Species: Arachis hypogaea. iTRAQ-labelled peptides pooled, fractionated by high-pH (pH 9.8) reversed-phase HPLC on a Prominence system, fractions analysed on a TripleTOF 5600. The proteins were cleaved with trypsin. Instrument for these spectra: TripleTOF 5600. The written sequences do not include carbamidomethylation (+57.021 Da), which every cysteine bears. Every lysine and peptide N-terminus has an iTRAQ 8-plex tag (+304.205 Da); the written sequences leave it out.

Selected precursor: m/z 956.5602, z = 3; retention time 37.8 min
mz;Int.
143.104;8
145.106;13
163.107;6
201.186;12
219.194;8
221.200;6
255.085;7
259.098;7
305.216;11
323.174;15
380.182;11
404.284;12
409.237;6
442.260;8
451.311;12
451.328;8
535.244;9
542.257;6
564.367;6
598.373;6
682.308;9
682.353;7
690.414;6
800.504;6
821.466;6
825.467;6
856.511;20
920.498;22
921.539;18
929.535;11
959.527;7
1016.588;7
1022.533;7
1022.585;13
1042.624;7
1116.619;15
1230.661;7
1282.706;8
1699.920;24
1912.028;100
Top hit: SAVQTEPVIEQVFLTPSAQSK
Confidence: very likely, 90%
Competing matches: none
Monoisotopic mass: 2866.5901 Da
Mass error: +23.9 ppm
Cleavages seen: 7 of 20
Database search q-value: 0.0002
Measured neutral mass: 2866.659 Da
Marked peaks:
ion	m/z
y1	451.311
b4	690.414
b6	920.498
y6	921.539
y7	1022.585
b8	1116.619
y9	1282.706